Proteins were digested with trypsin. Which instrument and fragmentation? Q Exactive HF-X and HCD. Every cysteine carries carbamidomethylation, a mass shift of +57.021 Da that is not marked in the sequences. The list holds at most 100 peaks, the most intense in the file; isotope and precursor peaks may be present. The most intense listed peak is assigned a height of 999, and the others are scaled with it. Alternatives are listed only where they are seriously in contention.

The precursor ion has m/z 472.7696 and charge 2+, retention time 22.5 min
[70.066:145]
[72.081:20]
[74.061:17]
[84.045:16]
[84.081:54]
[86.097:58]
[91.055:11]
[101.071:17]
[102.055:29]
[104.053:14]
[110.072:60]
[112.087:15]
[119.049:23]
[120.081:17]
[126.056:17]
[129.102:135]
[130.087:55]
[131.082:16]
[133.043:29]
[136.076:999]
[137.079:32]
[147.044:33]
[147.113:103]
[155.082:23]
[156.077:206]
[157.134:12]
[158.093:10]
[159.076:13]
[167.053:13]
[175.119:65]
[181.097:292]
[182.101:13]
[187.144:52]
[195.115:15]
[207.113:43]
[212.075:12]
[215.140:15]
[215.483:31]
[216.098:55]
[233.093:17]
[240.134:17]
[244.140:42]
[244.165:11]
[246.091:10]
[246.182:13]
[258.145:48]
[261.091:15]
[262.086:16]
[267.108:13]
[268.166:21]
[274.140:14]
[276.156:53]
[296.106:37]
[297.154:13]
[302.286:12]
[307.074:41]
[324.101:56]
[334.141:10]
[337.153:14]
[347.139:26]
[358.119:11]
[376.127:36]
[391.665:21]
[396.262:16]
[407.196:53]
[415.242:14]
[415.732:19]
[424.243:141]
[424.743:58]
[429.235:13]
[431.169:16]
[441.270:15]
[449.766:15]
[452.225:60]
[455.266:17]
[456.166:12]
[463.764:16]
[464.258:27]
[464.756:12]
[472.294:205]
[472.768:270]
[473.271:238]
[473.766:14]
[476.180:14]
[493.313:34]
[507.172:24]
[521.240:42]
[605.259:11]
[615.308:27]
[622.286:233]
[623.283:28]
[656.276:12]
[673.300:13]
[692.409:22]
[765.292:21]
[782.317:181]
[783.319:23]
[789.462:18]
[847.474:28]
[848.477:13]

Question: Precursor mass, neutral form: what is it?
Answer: 943.525 Da = 2 × (m/z − 1.00728).

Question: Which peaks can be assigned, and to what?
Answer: 70.066 Imm-P; 84.045 Imm-Q-NH3; 84.081 Imm-K-NH3; 86.097 Imm-L/I; 101.071 Imm-Q; 110.072 Imm-H; 156.077 y(1); 195.115 b(2); 267.108 y(2)-NH3; 415.732 y(8)-NH3++; 424.243 y(8)++; 424.743 y(8)++ isotope; 452.225 y(4); 463.764 precursor-H2O++; 464.258 precursor-NH3++; 464.756 precursor-NH3++ isotope; 472.768 precursor++; 473.271 precursor++ isotope; 493.313 b(5); 789.462 b(8); 847.474 y(8); 848.477 y(8) isotope

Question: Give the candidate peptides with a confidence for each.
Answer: PPGLKPAQH
Reliability: 85%
Lower-ranked matches: something unlisted (15%)

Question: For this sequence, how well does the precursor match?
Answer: Theoretical m/z = 472.7693, thus error = +0.7 ppm.